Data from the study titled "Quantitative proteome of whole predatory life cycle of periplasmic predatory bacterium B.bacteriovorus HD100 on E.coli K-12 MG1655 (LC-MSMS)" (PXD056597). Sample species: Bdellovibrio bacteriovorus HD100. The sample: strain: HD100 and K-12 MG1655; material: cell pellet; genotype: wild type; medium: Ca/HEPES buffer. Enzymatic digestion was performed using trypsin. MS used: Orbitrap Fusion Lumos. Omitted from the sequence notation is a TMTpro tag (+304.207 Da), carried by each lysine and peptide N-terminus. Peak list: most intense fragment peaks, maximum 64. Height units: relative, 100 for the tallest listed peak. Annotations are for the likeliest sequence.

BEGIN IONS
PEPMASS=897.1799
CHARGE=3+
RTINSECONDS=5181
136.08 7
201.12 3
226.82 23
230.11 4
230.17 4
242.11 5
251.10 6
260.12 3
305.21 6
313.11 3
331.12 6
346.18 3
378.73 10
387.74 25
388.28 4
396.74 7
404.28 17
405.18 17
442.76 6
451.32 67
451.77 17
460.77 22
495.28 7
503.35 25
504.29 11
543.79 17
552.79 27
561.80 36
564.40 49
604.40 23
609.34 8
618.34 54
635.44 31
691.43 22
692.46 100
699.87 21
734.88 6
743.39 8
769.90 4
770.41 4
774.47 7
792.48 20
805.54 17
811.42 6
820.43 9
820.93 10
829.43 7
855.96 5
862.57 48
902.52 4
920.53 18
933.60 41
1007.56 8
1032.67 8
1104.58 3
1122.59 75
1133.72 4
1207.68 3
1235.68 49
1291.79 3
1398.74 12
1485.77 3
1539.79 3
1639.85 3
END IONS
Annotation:
451.32,y1
564.40,y2
635.44,y3
692.46,y4
805.54,y5
862.57,y6
933.60,y7
1032.67,y8
1133.72,y9
1291.79,y11
404.28,b1
503.35,b2
604.40,b3
691.43,b4
792.48,b5
920.53,b6
1007.56,b7
1122.59,b8
1235.68,b9
1398.74,b10
1485.77,b11
774.47,b5-H2O
902.52,b6-H2O
1104.58,b8-H2O
1539.79,b12-NH3
1639.85,b13-H2O
1207.68,a9
201.12,int(VT)
230.11,int(TQ)
242.11,int(SAT-H2O)
251.10,int(YS)
260.12,int(SAT)
313.11,int(QSD-H2O)
331.12,int(QSD)
136.08,Imm-Y
305.21,cleaved tag
First choice: VVTSTQSDIYSATVAGIGALK - tentative, 50% or VVTSTQSDLYSATVAGIGALK - tentative, 50%
The sequence fits with Ile and with Leu.